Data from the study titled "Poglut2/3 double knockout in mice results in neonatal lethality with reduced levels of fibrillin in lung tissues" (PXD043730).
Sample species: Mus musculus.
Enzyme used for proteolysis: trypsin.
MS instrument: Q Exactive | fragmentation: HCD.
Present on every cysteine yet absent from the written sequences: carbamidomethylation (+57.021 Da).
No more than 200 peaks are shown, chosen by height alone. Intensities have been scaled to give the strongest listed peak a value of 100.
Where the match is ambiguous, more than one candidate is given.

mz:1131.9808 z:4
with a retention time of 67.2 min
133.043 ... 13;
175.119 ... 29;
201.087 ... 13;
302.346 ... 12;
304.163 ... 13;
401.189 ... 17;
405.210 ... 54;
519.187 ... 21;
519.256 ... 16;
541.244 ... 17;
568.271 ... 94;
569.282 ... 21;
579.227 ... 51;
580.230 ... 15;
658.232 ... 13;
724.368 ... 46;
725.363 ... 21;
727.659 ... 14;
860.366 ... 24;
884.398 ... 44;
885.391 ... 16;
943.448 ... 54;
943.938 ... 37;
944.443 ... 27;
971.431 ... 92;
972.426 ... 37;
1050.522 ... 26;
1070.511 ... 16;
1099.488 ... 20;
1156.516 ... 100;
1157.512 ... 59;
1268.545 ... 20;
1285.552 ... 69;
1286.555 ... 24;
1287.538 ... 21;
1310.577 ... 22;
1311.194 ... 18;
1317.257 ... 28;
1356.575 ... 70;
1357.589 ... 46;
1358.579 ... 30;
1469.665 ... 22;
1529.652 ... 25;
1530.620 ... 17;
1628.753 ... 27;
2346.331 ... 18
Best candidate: ALSM(ox)CPPSPLGCELVKEPGCGCCM(ox)TCALAEGQSCGVYTER, 90%
PTMs: oxidation on M4 and oxidation on M24
Backbone bonds with an ion: 19 of 39
Protein: Insulin-like growth factor-binding protein 5 (Igfbp5, Q07079)
Location: 33-72
Protein's organism: Mus musculus
Order not fixed by the main ion series: A1-C5, P6-S8, P9-L10, G11-C12, E13-L14, K16-E17, P18-A27, G35-V36
Annotation: 133.043 (immonium C(cam)), 175.119 (y1), 201.087 (internal-AE), 304.163 (y2), 401.189 (b4-H2O), 405.210 (y3), 541.244 (y9-H2O++), 568.271 (y4), 579.227 (b5), 580.230 (b5 13C), 724.368 (y6), 860.366 (b8), 884.398 (y7), 943.448 (b17++), 971.431 (y8), 972.426 (y8 13C), 1070.511 (b10), 1099.488 (y9), 1156.516 (y10), 1157.512 (y10 13C), 1268.545 (y11-NH3), 1285.552 (y11), 1286.555 (y11 13C), 1287.538 (b12), 1356.575 (y12), 1357.589 (y12 13C), 1469.665 (y13), 1529.652 (b14), 1628.753 (b15)